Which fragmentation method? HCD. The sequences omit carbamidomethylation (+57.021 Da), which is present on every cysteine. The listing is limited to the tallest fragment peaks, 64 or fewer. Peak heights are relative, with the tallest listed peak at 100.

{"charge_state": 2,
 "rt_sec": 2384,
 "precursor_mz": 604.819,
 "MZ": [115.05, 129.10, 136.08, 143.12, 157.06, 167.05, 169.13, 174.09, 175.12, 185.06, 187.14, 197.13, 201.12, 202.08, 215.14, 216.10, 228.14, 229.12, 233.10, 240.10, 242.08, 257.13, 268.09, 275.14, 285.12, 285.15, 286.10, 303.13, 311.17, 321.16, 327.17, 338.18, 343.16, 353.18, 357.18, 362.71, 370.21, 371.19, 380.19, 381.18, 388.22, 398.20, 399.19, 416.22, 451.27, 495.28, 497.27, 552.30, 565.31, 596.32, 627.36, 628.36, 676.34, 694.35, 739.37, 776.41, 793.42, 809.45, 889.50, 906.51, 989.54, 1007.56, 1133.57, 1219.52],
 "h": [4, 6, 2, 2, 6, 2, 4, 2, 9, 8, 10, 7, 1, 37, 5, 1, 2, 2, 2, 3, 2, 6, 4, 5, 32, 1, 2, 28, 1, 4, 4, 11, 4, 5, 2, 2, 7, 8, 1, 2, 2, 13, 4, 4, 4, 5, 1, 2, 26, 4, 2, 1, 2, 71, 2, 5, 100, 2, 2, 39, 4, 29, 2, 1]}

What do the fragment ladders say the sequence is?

The precursor sits at m/z 604.819 with charge 2+, so the neutral mass is 1207.623 Da.

y ladder as read from the C-terminus, with water plus a proton (19.018) as the base:
y1 175.12: +156.10 = R
y2 338.18: +163.06 = Y
y3 451.27: +113.09 = L/I
y4 565.31: +114.04 = N
y5 694.35: +129.04 = E
y6 793.42: +99.07 = V
y7 906.51: +113.09 = L/I
y8 1007.56: +101.05 = T
From the last y ion up to MH+: 201.07 = a gap (could be N + S, in either order)

The b series goes from the N-terminus, and its starting value is a proton (1.007):
b2 202.08: +201.07 = a gap (could be N + S, in either order)
b3 303.13: +101.05 = T
b4 416.22: +113.09 = L/I

The steps fix <201.07>TLVENLYR, where a mass stands for residues that they leave open. Leu and Ile weigh the same, so both are written L.

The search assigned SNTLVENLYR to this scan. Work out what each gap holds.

201.07: SN, 201.075 by calculation
The whole peptide comes to 1207.620 Da, against 1207.623 measured.

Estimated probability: 0.99
Assigned peaks: 175.12 [y1 +R]; 338.18 [y2 +Y]; 451.27 [y3 +L]; 565.31 [y4 +N]; 694.35 [y5 +E]; 793.42 [y6 +V]; 906.51 [y7 +L]; 1007.56 [y8 +T]; 202.08 [b2 +SN]; 303.13 [b3 +T]; 416.22 [b4 +L]; 321.16 [y2-NH3]; 989.54 [y8-H2O]; 495.28 [y8-H2O++]; 552.30 [y9-H2O++]; 185.06 [b2-NH3]; 285.12 [b3-H2O]; 286.10 [b3-NH3]; 398.20 [b4-H2O]; 399.19 [b4-NH3]; 497.27 [b5-H2O]; 174.09 [a2]; 275.14 [a3]; 388.22 [a4]; 187.14 [internal-TL-CO]; 197.13 [internal-TL-H2O]; 201.12 [internal-VE-CO]; 215.14 [internal-TL]; 216.10 [internal-NT]; 228.14 [internal-NL]; 229.12 [internal-VE]; 343.16 [internal-VEN]; 357.18 [internal-ENL]; 136.08 [Imm-Y]